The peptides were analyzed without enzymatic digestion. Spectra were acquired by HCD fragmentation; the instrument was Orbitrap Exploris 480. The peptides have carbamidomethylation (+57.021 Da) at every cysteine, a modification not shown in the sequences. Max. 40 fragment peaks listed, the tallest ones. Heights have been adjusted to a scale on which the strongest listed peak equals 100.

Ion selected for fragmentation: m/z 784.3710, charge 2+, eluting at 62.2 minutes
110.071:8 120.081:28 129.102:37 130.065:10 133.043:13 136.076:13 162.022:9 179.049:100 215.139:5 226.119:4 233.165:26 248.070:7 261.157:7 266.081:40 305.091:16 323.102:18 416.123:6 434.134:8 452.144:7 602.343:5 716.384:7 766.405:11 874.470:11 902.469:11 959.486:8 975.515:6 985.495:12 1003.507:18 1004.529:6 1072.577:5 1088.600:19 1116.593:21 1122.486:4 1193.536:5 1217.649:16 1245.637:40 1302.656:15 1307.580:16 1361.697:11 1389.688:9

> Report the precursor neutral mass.
1566.727 Da, where the mass equals 2 times (m/z − 1.00728).

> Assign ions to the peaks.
{"179.049": "y1 +C", "266.081": "y2 +S", "323.102": "y3 +G", "452.144": "y4 +E", "1193.536": "y10", "1307.580": "y11 +N", "261.157": "b2 +FI", "602.343": "b5 +NAR", "716.384": "b6 +N", "902.469": "b7 +W", "1003.507": "b8 +T", "1116.593": "b9 +L", "1245.637": "b10 +E", "1302.656": "b11 +G", "1389.688": "b12 +S", "248.070": "y2-H2O", "305.091": "y3-H2O", "434.134": "y4-H2O", "985.495": "b8-H2O", "233.165": "a2", "874.470": "a7", "975.515": "a8", "1088.600": "a9", "1217.649": "a10", "1361.697": "a12", "215.139": "internal TL", "120.081": "Imm-F", "133.043": "Imm-C(cam)"}

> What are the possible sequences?
FINARNWTLEGSC [confident]

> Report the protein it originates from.
Phosphoribosylformylglycinamidine synthase (PFAS, O15067), residues 1326 to 1338.

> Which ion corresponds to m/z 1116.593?
Identity of m/z 1116.593: b9 - the first 9 residues (FINARNWTL), charge 1+.